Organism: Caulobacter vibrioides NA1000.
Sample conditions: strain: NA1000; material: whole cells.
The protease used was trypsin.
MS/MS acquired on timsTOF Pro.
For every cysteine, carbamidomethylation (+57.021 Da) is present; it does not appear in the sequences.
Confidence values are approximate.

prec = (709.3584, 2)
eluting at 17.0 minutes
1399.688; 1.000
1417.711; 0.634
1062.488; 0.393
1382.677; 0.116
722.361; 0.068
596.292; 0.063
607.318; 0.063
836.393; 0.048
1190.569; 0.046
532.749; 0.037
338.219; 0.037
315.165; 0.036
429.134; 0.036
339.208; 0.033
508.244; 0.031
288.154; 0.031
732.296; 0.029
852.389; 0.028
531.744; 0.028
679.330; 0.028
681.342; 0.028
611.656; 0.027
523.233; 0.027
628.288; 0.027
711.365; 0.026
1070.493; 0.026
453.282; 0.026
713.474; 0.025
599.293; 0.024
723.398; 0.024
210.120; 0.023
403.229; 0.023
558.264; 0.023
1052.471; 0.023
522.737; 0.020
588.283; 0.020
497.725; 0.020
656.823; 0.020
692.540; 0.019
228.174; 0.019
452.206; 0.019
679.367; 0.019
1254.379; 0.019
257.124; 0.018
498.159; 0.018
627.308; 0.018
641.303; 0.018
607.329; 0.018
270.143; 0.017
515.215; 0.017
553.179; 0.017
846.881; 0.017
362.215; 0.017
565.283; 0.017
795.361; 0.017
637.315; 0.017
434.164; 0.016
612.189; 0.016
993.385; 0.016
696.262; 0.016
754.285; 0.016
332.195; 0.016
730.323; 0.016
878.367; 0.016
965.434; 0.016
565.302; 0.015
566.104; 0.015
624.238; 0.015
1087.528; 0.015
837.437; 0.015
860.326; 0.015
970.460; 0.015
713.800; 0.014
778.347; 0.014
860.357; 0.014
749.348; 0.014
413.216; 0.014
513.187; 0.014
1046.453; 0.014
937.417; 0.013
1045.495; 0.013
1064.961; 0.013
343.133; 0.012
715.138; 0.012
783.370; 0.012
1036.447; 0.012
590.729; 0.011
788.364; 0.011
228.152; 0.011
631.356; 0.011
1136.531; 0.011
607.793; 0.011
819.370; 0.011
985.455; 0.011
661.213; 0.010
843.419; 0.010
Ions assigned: 332.195: y3 +QGK; 403.229: y4 +A; 607.318: y6 +GF; 836.393: y8 +DN; 965.434: y9 +E; 1062.488: y10 +P; 531.744: y10^2+; 1190.569: y11 +K; 453.282: b4; 508.244: b9^2+; 607.793: b11^2+ +AQ; 315.165: y3-NH3; 819.370: y8-NH3; 522.737: y10-H2O^2+; 523.233: y10-NH3^2+; 210.120: b2-H2O; 338.219: b3-H2O; 339.208: b3-NH3; 565.302: b5-NH3; 679.330: b6-H2O; 627.308: b12-H2O^2+; 1417.711: precursor; 257.124: internal-AQG; 434.164: internal-DNGF
Matches:
* QVKPEDNGFAQGK (confident)
Formula: C61H96N18O21 | Calculated monoisotopic mass: 1416.6997 Da | Explained intensity: 40% | Source protein: Phosphomethylpyrimidine synthase (thiC, B8GX84) | Taxon: Caulobacter vibrioides | Stretches of unproven order: Q1-V2, D6-N7, G8-F9, G12-K13